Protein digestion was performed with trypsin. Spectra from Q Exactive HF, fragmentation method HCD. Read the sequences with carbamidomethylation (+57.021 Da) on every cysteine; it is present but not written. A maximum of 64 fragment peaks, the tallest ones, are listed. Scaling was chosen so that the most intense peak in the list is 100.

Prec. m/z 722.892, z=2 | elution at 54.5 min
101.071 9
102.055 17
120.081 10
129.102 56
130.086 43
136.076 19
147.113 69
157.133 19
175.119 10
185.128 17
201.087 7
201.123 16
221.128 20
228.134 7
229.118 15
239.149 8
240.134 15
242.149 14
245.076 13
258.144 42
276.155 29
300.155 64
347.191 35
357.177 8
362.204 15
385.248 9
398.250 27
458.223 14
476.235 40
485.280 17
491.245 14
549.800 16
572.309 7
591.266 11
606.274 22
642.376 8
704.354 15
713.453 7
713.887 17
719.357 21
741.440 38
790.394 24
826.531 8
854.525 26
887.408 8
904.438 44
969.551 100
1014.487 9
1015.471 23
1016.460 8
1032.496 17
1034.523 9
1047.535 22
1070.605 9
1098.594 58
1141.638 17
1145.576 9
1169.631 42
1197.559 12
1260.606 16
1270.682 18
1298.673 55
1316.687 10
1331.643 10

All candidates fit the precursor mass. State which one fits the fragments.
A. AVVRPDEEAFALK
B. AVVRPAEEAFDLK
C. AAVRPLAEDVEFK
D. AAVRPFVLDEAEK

(D)

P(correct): 0.99
Annotation: 147.113: y1, 276.155: y2, 347.191: y3, 476.235: y4, 591.266: y5, 1047.535: y9, 242.149: b3, 398.250: b4, 642.376: b6, 741.440: b7, 854.525: b8, 969.551: b9, 485.280: b9++, 1098.594: b10, 549.800: b10++, 1169.631: b11, 1298.673: b12, 129.102: y1-H2O, 130.086: y1-NH3, 258.144: y2-H2O, 458.223: y4-H2O, 826.531: a8, 1070.605: a10, 1141.638: a11, 1270.682: a12, 713.887: p-H2O++, 201.087: int(EA), 201.123: int(LD-CO), 229.118: int(LD), 245.076: int(DE), 572.309: int(PFVLD), 102.055: immonium E, 120.081: immonium F